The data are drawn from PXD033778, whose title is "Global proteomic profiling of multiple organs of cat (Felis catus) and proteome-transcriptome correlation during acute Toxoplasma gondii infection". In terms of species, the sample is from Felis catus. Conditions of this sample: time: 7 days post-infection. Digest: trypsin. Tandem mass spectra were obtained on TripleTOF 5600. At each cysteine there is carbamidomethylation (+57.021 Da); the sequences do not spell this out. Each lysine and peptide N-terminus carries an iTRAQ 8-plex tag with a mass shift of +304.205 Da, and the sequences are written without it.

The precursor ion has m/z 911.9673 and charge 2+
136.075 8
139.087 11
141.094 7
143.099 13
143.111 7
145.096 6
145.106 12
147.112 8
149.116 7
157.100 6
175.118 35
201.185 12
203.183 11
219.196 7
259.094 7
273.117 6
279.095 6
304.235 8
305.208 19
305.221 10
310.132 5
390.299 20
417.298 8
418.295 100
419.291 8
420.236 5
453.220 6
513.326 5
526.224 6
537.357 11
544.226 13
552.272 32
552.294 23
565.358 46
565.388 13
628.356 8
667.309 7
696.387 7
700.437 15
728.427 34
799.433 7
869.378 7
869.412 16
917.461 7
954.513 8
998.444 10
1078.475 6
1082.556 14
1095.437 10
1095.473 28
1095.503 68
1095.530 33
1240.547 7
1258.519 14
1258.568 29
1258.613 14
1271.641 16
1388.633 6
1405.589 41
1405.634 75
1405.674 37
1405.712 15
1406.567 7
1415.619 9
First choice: IFYPETTDVYDR
Posterior probability: 99%
Mods: only the fixed ones
Share of listed intensity explained: 52%
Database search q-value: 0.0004
Protein: IQ motif containing GTPase activating protein 2 (IQGAP2, A0ABI7Z515)
Order not shown by the fragments: V9-D11
Fragment assignments: 136.075 [immonium Y] | 175.118 [y1] | 273.117 [y2-17] | 279.095 [YD internal] | 390.299 [a1] | 418.295 [b1] | 544.226 [PETTD internal] | 552.272 [y4] | 565.358 [b2] | 667.309 [y5] | 700.437 [a3] | 728.427 [b3] | 869.412 [y7] | 954.513 [b5] | 998.444 [y8] | 1078.475 [y9-17] | 1095.503 [y9] | 1240.547 [y10-18] | 1258.568 [y10] | 1271.641 [b8] | 1405.634 [y11]